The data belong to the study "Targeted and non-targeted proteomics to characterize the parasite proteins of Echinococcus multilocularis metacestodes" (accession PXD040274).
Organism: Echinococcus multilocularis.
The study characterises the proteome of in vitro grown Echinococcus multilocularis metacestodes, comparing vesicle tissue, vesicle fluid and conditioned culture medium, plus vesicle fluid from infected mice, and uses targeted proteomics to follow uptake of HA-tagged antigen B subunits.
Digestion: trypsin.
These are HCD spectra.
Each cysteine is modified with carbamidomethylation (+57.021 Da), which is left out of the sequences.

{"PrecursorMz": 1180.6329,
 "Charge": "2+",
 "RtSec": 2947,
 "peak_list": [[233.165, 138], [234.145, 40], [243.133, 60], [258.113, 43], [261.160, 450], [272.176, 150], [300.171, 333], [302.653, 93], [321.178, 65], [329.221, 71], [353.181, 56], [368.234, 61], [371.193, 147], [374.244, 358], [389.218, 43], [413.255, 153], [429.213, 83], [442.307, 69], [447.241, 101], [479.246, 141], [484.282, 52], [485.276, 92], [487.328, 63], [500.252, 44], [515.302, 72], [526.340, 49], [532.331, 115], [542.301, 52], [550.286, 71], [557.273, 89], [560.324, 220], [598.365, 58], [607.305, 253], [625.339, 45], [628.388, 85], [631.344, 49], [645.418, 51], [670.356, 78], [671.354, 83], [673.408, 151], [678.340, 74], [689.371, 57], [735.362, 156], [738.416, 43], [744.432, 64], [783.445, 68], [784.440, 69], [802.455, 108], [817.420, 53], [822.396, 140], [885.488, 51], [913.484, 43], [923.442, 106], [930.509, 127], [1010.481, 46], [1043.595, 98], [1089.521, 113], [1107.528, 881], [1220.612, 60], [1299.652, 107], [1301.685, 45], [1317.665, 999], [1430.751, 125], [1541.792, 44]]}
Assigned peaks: 234.15 = y2 | 321.18 = y3 | 479.25 = y5 | 550.29 = y6 | 607.31 = y7 | 678.34 = y8 | 735.36 = y9 | 822.40 = y10 | 923.44 = y11 | 1010.48 = y12 | 1107.53 = y13 | 1220.61 = y14 | 1317.67 = y15 | 1430.75 = y16 | 261.16 = b2 | 374.24 = b3 | 560.32 = b4 | 673.41 = b5 | 802.46 = b6 | 930.51 = b7 | 1043.60 = b8 | 1089.52 = y13-H2O | 1299.65 = y15-H2O | 1541.79 = y17-NH3 | 784.44 = b6-H2O | 913.48 = b7-NH3 | 233.17 = a2 | 532.33 = a4 | 243.13 = internal LE | 272.18 = internal LW-CO | 300.17 = internal LW | 353.18 = internal LEQ-H2O | 371.19 = internal LEQ | 413.26 = internal LLW | 429.21 = internal WLE | 526.34 = internal LLWL | 542.30 = internal LWLE | 557.27 = internal WLEQ
Possible sequences:
  FLLWLEQLPLPSTSGAGAGTSSK, probability 0.99
Theoretical neutral mass: 2359.2424 Da; Bonds covered: 19 of 22; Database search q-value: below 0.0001; Protein: Fascin 2 (EmuJ_000181100, A0A087W040); Stretches of unproven order: F1-L2, G19-T20, S22-K23